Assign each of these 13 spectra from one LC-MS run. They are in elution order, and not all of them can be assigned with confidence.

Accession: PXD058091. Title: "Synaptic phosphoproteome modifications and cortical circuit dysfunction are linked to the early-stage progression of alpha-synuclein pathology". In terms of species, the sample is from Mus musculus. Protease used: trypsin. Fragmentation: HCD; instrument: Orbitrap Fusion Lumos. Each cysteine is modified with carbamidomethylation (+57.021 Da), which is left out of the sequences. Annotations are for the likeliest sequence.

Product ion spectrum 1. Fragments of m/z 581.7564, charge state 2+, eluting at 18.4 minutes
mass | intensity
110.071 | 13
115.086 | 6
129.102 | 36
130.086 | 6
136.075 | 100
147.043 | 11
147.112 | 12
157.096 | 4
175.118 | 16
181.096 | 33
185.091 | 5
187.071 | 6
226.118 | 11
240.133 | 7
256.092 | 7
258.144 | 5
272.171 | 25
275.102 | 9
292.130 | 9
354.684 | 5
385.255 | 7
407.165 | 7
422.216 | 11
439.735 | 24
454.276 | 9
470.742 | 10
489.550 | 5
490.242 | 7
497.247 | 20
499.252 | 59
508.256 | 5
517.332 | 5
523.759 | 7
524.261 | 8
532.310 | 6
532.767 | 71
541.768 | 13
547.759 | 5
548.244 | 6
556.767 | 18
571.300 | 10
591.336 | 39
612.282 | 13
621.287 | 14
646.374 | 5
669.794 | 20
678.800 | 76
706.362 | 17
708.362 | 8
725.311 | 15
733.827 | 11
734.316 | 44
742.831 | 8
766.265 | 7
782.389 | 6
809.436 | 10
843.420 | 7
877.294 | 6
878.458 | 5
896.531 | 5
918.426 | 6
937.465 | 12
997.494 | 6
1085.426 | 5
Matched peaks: 147.112: y1 | 517.332: y4 | 646.374: y5 | 809.436: y6 | 187.071: b2 | 129.102: y1-H2O | 130.086: y1-NH3 | 258.144: y2-H2O | 878.458: y7-H3PO4 | 439.735: y7-H3PO4++ | 497.247: y8-H3PO4++ | 256.092: b3-H3PO4 | 532.767: precursor-H3PO4++ | 136.075: Imm-Y
Peptide call: ADS(+79.97)YEKLEK
Match probability: 99%

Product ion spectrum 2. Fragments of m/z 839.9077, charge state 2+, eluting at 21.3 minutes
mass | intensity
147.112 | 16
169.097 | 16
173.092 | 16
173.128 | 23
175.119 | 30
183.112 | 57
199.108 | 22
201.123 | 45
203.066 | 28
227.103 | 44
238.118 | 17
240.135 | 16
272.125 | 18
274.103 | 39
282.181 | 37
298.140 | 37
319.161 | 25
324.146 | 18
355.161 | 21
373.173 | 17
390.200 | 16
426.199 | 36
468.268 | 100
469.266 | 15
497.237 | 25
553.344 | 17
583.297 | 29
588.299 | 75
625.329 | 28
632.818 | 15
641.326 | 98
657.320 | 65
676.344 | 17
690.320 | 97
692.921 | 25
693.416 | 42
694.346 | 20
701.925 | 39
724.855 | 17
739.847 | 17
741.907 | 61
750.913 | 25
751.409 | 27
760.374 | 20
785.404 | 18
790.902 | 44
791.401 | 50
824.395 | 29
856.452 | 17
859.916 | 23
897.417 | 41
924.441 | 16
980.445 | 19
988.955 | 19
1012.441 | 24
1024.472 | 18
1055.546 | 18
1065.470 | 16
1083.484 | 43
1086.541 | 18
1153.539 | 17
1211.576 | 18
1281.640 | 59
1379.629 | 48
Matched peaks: 147.112: y1 | 319.161: y3 | 390.200: y4 | 588.299: y6 | 1153.539: y11 | 1379.629: y13 | 690.320: y13++ | 739.847: y14++ | 201.123: b2 | 373.173: y4-NH3 | 657.320: y7-H3PO4 | 785.404: y8-H3PO4 | 856.452: y9-H3PO4 | 1065.470: y10-NH3 | 1055.546: y11-H3PO4 | 1281.640: y13-H3PO4 | 641.326: y13-H3PO4++ | 183.112: b2-H2O | 282.181: b3-H2O | 173.128: a2 | 298.140: internal PEA | 426.199: internal PEAQ | 497.237: internal PEAQA | 625.329: internal PEAQAK
Peptide call: VTVPEAQAKS(+79.97)PTAGDK
Match probability: 99%

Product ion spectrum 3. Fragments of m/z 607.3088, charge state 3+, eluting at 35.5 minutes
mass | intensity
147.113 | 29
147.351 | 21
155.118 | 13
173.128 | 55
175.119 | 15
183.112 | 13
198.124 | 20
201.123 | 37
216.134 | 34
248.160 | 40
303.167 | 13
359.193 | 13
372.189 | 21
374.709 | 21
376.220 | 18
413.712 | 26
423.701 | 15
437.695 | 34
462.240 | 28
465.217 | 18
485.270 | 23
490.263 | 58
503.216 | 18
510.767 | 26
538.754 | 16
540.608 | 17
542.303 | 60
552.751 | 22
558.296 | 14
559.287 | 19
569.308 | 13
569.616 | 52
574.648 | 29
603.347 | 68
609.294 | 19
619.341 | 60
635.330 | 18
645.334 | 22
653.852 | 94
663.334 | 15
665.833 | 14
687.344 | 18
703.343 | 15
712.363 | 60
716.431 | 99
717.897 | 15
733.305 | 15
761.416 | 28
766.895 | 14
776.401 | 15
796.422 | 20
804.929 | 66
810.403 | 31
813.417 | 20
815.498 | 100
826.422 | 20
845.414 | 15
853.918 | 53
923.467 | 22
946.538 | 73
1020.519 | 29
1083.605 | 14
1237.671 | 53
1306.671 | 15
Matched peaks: 147.113: y1 | 248.160: y2 | 376.220: y3 | 490.263: y4 | 603.347: y5 | 716.431: y6 | 815.498: y7 | 946.538: y8 | 1083.605: y9 | 542.303: y9++ | 1237.671: y11 | 619.341: y11++ | 766.895: y13++ | 810.403: y14++ | 540.608: y14+++ | 853.918: y15++ | 569.616: y15+++ | 201.123: b2 | 437.695: b8++ | 503.216: b9++ | 552.751: b10++ | 609.294: b11++ | 665.833: b12++ | 359.193: y3-NH3 | 653.852: y12-H3PO4++ | 717.897: y13-H3PO4++ | 761.416: y14-H3PO4++ | 804.929: y15-H3PO4++ | 845.414: y15-NH3++ | 183.112: b2-H2O | 485.270: b5-H3PO4 | 776.401: b8-H3PO4 | 173.128: a2 | 574.648: precursor-H3PO4+++ | 198.124: internal SK-H2O | 216.134: internal SK | 303.167: internal SSK | 635.330: internal PGHMVI
Peptide call: ISSKS(+79.97)PGHMVILNQTK
Match probability: 99%

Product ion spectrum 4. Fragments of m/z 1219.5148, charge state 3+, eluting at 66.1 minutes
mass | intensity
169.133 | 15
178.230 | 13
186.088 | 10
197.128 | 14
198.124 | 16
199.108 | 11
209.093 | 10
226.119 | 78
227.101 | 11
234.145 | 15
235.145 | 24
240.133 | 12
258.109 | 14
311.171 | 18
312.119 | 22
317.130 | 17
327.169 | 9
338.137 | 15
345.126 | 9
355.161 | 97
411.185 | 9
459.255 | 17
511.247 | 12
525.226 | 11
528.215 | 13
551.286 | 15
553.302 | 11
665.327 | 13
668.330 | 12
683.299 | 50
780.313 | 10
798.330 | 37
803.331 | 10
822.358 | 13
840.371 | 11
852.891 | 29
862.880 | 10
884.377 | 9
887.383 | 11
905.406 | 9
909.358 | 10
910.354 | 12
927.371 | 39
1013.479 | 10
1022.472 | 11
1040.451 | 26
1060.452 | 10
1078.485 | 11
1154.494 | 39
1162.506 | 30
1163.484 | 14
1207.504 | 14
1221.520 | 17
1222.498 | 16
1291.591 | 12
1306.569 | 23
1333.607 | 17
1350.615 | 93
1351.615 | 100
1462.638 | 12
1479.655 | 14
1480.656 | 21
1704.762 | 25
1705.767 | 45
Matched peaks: 234.145: y2 | 199.108: y3++ | 511.247: y4 | 683.299: y6 | 798.330: y7 | 927.371: y8 | 1040.451: y9 | 1154.494: y10 | 1350.615: y12 | 1479.655: y13 | 1704.762: y15 | 852.891: y15++ | 780.313: y7-H2O | 909.358: y8-H2O | 910.354: y8-NH3 | 1333.607: y12-NH3 | 1462.638: y13-NH3 | 1078.485: b10-H3PO4 | 1207.504: b11-H3PO4 | 1306.569: b12-H3PO4 | 235.145: a2 | 311.171: internal PVN | 317.130: internal MQG | 355.161: internal PQE | 551.286: internal PQEPV | 665.327: internal PQEPVN | 1351.615: y12 iso1 | 1480.656: y13 iso1 | 1705.767: y15 iso1
Peptide call: YVSS(+79.97)DGTEKEEVTMQGMPQEPVNIEDGDNYSK
Match probability: 40%
Competing matches: YVS(+79.97)SDGTEKEEVTMQGMPQEPVNIEDGDNYSK (35%); YVSSDGT(+79.97)EKEEVTMQGMPQEPVNIEDGDNYSK (10%)
The doubt is over which residue is modified.

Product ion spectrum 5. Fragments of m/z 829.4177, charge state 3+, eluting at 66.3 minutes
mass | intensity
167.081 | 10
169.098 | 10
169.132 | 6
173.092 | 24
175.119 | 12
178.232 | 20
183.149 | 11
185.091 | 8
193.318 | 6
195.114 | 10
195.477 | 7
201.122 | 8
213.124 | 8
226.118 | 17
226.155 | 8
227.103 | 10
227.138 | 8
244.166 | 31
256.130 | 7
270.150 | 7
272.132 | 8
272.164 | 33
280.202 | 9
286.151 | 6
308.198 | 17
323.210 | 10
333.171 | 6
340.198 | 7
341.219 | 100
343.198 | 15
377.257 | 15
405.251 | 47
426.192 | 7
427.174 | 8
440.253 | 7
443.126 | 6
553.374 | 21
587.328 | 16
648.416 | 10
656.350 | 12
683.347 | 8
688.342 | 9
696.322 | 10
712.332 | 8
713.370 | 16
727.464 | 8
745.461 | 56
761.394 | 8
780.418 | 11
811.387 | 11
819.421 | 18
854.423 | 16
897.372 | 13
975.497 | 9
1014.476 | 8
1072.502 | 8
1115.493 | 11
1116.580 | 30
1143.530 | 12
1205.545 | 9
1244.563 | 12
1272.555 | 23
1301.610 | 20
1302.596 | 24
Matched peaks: 244.166: y2 | 341.219: y3 | 648.416: y6 | 745.461: y7 | 173.092: b2 | 272.164: b3 | 343.198: b4 | 440.253: b5 | 226.155: y2-H2O | 227.138: y2-NH3 | 323.210: y3-H2O | 226.118: internal PGA | 308.198: internal PPL | 405.251: internal PPPL
Peptide call: TAVAPPPLPGANNSGSET(+79.97)PPPLPPK
Match probability: 35%
Competing matches: TAVAPPPLPGANNSGS(+79.97)ETPPPLPPK (35%); TAVAPPPLPGANNS(+79.97)GSETPPPLPPK (20%)
The doubt is over which residue is modified.

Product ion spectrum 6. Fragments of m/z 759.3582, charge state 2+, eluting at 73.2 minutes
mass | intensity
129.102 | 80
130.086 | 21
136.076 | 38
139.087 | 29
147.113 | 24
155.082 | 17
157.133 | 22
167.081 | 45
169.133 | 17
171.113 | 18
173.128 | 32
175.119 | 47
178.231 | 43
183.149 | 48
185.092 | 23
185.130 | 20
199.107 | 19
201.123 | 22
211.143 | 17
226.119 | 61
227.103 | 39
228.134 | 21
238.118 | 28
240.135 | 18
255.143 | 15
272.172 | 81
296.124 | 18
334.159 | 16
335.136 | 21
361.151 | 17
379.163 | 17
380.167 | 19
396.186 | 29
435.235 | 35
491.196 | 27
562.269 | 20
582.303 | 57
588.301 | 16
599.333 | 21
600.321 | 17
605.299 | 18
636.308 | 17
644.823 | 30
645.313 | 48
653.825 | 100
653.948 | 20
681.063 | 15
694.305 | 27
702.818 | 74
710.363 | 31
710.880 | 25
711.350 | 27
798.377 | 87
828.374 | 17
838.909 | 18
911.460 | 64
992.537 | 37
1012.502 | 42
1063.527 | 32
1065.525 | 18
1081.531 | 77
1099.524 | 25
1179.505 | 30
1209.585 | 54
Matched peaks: 175.119: y1 | 272.172: y2 | 435.235: y3 | 582.303: y4 | 711.350: y5 | 798.377: y6 | 911.460: y7 | 1012.502: y8 | 1179.505: y9 | 702.818: y11++ | 211.143: b2 | 255.143: y2-NH3 | 1081.531: y9-H3PO4 | 1209.585: y10-H3PO4 | 605.299: y10-H3PO4++ | 653.825: y11-H3PO4++ | 694.305: y11-NH3++ | 183.149: a2 | 710.363: precursor-H3PO4++ | 173.128: internal LS-CO | 201.123: internal LS | 226.119: internal PQ | 136.076: Imm-Y
Peptide call: IPQS(+79.97)TLSEFYPR
Match probability: 98%

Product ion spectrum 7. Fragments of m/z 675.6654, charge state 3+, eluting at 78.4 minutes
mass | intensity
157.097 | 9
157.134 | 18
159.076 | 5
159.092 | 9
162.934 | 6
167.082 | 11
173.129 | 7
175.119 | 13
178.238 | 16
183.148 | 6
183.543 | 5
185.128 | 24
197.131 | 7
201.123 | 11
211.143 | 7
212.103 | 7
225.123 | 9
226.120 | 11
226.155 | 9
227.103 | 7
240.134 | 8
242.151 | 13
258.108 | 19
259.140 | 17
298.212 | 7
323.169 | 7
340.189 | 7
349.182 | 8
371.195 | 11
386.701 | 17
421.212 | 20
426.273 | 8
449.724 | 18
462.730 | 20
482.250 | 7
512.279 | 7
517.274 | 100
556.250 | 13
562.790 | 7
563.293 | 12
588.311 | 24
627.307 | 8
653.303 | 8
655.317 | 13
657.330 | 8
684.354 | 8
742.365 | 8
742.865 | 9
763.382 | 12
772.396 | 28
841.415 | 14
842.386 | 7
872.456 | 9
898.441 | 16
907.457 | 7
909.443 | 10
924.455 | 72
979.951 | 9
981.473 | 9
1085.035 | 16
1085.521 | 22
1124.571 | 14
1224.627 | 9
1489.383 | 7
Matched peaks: 175.119: y1 | 349.182: y3 | 517.274: y5 | 259.140: y5++ | 588.311: y6 | 772.396: y8 | 386.701: y8++ | 185.128: b2 | 298.212: b3 | 426.273: b4 | 872.456: b8 | 657.330: y7-H2O | 841.415: y9-H3PO4 | 421.212: y9-H3PO4++ | 907.457: y18-H3PO4++ | 157.134: a2 | 240.134: internal APA | 371.195: internal IQE
Peptide call: LAIQEMVSLTS(+79.97)PSAPASSR
Match probability: 98%

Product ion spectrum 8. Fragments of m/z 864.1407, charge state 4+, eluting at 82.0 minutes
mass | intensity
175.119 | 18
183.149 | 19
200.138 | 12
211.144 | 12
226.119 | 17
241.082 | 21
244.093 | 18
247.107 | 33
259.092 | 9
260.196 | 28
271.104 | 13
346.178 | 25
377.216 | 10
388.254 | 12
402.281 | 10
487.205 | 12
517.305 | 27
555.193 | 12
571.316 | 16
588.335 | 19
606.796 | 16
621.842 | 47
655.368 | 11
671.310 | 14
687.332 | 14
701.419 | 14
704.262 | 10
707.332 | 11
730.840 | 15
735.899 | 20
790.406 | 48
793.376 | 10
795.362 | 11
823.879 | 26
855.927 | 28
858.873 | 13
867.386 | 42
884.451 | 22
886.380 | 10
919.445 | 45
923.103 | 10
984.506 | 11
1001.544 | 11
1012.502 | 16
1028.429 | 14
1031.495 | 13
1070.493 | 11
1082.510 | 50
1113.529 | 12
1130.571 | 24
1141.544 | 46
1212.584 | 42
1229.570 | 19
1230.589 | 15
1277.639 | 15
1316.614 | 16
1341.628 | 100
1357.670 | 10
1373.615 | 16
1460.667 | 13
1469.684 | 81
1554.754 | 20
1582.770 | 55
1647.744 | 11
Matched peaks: 175.119: y1 | 402.281: y3 | 517.305: y4 | 790.406: y7 | 919.445: y8 | 1082.510: y9 | 1229.570: y10 | 1316.614: y11 | 1373.615: y12 | 687.332: y12++ | 1460.667: y13 | 730.840: y13++ | 795.362: y14++ | 823.879: y15++ | 867.386: y16++ | 858.873: y16-NH3++ | 247.107: b2-H2O | 346.178: b3-H2O | 704.262: internal PS(+79.97)PVQD
Peptide call: YTVPLPS(+79.97)PVQDSENLSGESGSFYEGTDDKVR
Match probability: 55%
Competing matches: YT(+79.97)VPLPSPVQDSENLSGESGSFYEGTDDKVR (20%); YTVPLPSPVQDS(+79.97)ENLSGESGSFYEGTDDKVR (10%)
The doubt is over which residue is modified.

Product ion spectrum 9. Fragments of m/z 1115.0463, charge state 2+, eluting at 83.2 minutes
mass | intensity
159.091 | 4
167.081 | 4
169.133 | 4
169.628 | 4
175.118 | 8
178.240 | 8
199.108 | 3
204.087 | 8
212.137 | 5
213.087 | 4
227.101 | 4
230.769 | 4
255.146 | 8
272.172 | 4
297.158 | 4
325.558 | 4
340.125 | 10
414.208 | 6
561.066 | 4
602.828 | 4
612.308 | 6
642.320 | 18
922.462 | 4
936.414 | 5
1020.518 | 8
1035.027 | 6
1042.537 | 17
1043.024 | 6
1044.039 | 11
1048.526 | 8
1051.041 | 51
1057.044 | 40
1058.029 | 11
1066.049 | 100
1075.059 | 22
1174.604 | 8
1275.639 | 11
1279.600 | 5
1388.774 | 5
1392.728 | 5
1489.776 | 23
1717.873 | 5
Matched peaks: 175.118: y1 | 272.172: y2 | 1020.518: y8 | 1174.604: y10 | 1275.639: y11 | 1489.776: y13 | 1717.873: y15 | 255.146: y2-NH3 | 414.208: b4-H3PO4 | 642.320: b6-H3PO4 | 936.414: b8-H2O | 1066.049: precursor-H3PO4++ | 159.091: Imm-W
Peptide call: RTSS(+79.97)LDTITGPYLTGQWPR
Match probability: 55%
Competing matches: RTS(+79.97)SLDTITGPYLTGQWPR (20%); RT(+79.97)SSLDTITGPYLTGQWPR (15%)
The doubt is over which residue is modified.

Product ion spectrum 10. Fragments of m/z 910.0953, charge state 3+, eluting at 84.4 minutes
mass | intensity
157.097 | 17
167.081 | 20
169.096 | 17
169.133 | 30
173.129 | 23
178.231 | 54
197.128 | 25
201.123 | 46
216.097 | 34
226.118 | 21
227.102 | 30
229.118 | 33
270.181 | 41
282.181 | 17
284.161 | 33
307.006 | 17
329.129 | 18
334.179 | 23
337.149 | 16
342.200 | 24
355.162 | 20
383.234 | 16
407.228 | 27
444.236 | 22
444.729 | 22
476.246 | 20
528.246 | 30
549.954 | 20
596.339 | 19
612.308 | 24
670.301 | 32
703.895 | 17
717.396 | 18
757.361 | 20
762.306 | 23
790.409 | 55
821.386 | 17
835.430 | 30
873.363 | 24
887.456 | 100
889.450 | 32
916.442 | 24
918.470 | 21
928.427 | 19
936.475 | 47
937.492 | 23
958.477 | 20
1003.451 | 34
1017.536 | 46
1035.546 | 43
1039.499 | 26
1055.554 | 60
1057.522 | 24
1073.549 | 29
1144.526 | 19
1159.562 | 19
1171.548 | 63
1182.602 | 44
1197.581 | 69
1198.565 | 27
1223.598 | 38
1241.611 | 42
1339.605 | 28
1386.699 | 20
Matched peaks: 407.228: y3 | 762.306: y6 | 1003.451: y8 | 1171.548: y10 | 229.118: b2 | 342.200: b3 | 835.430: b7 | 936.475: b8 | 1035.546: b9 | 1182.602: b10 | 476.246: y4-H3PO4 | 1073.549: y10-H3PO4 | 918.470: b8-H2O | 1017.536: b9-H2O | 201.123: a2 | 282.181: internal PAL | 329.129: internal CPA
Peptide call: DLLLDHQTVFSQCPALQTSS(+79.97)PYK
Match probability: 80%
Competing matches: DLLLDHQTVFSQCPALQT(+79.97)SSPYK (15%)
The doubt is over which residue is modified.

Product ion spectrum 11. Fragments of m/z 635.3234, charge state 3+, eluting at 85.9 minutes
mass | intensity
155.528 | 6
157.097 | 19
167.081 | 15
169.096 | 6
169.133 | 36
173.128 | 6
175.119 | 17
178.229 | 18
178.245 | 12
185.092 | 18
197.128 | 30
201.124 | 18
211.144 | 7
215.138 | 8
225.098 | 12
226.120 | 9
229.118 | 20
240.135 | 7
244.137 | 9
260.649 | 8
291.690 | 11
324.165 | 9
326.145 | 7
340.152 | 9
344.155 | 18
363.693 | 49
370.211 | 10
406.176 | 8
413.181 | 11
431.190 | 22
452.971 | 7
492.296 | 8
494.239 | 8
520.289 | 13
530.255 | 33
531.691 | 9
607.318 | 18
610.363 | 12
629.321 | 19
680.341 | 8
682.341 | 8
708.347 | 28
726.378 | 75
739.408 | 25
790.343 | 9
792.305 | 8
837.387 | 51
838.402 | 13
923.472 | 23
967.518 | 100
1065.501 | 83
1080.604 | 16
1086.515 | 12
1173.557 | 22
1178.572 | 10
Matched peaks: 344.155: y3 | 431.190: y4 | 530.255: y5 | 629.321: y6 | 726.378: y7 | 363.693: y7++ | 244.137: b2 | 708.347: b6 | 837.387: b7 | 1065.501: b9 | 1178.572: b10 | 326.145: y3-H2O | 413.181: y4-H2O | 610.363: b6-H3PO4 | 739.408: b7-H3PO4 | 370.211: b7-H3PO4++ | 967.518: b9-H3PO4 | 1080.604: b10-H3PO4 | 169.133: internal PV-CO | 197.128: internal PV | 201.124: internal ID-CO | 211.144: internal IP | 225.098: internal SH | 229.118: internal ID | 324.165: internal VSH | 520.289: internal PVVSH | 607.318: internal PVVSHS
Peptide call: SRLS(+79.97)AIEIDIPVVSHST
Match probability: 85%
Competing matches: S(+79.97)RLSAIEIDIPVVSHST (15%)
The doubt is over which residue is modified.

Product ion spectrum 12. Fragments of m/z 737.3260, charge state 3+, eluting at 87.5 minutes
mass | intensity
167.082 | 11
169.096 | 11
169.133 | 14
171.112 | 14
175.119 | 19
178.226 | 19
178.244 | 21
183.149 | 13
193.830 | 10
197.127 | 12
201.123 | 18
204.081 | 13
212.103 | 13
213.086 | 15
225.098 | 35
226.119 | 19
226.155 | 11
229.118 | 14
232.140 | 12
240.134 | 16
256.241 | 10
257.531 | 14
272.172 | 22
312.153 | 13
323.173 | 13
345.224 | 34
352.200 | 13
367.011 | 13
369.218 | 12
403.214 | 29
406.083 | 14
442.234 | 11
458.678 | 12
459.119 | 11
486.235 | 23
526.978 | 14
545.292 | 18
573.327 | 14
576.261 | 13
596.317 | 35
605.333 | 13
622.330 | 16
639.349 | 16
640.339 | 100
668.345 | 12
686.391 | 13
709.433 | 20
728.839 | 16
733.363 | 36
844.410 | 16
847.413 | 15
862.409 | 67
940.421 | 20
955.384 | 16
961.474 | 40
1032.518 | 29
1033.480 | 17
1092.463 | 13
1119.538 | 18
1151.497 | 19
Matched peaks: 175.119: y1 | 232.140: y2 | 345.224: y3 | 573.327: y5 | 733.363: y6 | 862.409: y7 | 961.474: y8 | 1032.518: y9 | 1119.538: y10 | 225.098: b2 | 576.261: b11-H3PO4++
Peptide call: SHESLLS(+79.97)PCSAVECLDLGR
Match probability: 85%
Competing matches: SHES(+79.97)LLSPCSAVECLDLGR (10%)
The doubt is over which residue is modified.

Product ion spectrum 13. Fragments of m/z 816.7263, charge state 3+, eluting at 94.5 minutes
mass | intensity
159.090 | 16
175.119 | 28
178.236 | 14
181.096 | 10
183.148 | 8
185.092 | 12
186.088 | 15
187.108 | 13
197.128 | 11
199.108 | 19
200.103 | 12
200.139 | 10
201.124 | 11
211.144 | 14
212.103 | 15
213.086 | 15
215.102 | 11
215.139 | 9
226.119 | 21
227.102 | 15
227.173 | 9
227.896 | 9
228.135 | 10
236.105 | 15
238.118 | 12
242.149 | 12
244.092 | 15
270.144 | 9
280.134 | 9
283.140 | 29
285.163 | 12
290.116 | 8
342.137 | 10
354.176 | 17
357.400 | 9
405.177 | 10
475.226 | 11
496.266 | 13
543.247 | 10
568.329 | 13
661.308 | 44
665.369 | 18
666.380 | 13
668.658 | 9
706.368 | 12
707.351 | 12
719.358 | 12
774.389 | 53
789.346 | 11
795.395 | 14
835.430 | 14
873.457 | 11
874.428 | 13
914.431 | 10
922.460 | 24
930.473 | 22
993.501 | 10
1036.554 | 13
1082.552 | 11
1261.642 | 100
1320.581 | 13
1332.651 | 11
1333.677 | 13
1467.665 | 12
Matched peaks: 175.119: y1 | 181.096: y3++ | 475.226: y4 | 238.118: y4++ | 661.308: y5 | 774.389: y6 | 873.457: y7 | 930.473: y8 | 1320.581: y11 | 215.102: b2 | 187.108: a2 | 159.090: Imm-W
Peptide call: DVLGQAQGVLFDCDGVLWNGER
Match probability: 90%